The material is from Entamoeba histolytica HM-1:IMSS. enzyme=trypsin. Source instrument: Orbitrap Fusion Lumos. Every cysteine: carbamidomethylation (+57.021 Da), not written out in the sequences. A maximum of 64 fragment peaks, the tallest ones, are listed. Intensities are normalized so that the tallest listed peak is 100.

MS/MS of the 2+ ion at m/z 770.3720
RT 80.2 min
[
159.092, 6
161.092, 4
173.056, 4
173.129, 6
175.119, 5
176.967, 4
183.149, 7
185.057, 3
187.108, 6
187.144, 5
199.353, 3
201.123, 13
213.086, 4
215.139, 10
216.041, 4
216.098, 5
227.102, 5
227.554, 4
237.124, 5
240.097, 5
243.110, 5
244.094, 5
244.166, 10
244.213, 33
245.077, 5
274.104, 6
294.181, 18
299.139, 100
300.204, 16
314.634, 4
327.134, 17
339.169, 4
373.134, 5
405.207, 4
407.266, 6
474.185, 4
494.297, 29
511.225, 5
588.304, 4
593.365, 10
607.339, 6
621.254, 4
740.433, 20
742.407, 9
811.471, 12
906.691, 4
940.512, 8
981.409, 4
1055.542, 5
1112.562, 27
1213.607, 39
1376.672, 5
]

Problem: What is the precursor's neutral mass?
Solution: The expression (m/z − 1.00728) × 2 evaluates to 1538.729 Da.

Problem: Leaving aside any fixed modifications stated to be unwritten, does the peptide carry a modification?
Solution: The answer is no.

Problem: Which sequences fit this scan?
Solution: YYTGDEAFVSLFK (confidence 99%)

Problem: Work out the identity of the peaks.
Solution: 294.181 is y2 | 407.266 is y3 | 494.297 is y4 | 593.365 is y5 | 740.433 is y6 | 811.471 is y7 | 940.512 is y8 | 1055.542 is y9 | 1112.562 is y10 | 1213.607 is y11 | 1376.672 is y12 | 327.134 is b2 | 299.139 is a2 | 173.056 is int. GD | 173.129 is int. SL-CO | 187.108 is int. VS | 201.123 is int. SL | 245.077 is int. DE | 274.104 is int. TGD | 373.134 is int. GDEA

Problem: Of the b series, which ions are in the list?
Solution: b2.

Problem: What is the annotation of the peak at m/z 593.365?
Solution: The peak at m/z 593.365 is y5: the last 5 residues (VSLFK), charge 1+.